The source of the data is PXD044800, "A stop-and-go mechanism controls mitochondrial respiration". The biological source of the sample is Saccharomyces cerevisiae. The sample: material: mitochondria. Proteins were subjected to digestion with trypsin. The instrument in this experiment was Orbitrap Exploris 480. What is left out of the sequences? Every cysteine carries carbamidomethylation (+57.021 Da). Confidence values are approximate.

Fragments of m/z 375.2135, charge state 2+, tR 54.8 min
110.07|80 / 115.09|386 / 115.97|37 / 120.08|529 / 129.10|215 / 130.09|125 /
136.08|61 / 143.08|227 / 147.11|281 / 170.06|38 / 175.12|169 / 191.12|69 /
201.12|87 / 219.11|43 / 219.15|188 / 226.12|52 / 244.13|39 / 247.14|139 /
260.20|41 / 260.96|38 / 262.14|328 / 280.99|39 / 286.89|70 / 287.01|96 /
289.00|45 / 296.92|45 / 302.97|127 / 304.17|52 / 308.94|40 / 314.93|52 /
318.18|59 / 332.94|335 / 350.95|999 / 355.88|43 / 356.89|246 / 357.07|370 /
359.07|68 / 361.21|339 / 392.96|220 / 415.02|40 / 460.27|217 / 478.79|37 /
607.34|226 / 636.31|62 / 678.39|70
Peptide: AAFVVDK
Match confidence: firm, 99%
Elemental formula: C35H56N8O10; Theoretical neutral mass: 748.4119 Da; Bond coverage: 5 of 6; Source protein: Prohibitin-2 (PHB2, P50085); Protein positions: 227-233; Species: Saccharomyces cerevisiae; Residues the ladder does not order: none
Peak assignments:
115.09 → a2
120.08 → imm F
129.10 → y1-H2O
130.09 → y1-NH3
143.08 → b2
147.11 → y1
244.13 → y2-H2O
262.14 → y2
304.17 → y5++
361.21 → y3
460.27 → y4
607.34 → y5